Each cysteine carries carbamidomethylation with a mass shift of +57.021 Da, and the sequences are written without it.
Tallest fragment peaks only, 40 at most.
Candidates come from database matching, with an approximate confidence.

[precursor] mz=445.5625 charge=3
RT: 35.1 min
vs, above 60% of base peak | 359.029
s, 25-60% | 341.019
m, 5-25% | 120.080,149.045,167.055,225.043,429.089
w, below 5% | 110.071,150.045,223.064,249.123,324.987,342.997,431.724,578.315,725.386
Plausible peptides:
1. FEPVHFVASSSK: 90%
Mods: none
Monoisotopic mass: 1333.6667 Da
Backbone bonds with an ion: 3 of 11
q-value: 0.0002
Protein: NF-kappa-B-repressing factor (NKRF, O15226)
Measured neutral mass: 1333.666 Da
Stretches of unproven order: F1-V4, V7-K12
Peak assignments: 110.071 imm(H), 120.080 imm(F), 249.123 a2, 431.724 y8++, 578.315 y6, 725.386 y7

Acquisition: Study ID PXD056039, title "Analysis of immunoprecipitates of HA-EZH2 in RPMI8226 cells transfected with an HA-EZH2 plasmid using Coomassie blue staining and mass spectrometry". The sample was sourced from Homo sapiens. The sample: strain: RPMI8226; material: myeloma cell line immunoprecipitate; genotype: transfected with HA-EZH2 plasmid; treatment: anti-HA immunoprecipitation (bait HA-EZH2); extract: anti-HA immunoprecipitate, SDS-PAGE gel band, trypsin digest. The proteins were cleaved with trypsin. Instrument and fragmentation method: LTQ Orbitrap, HCD.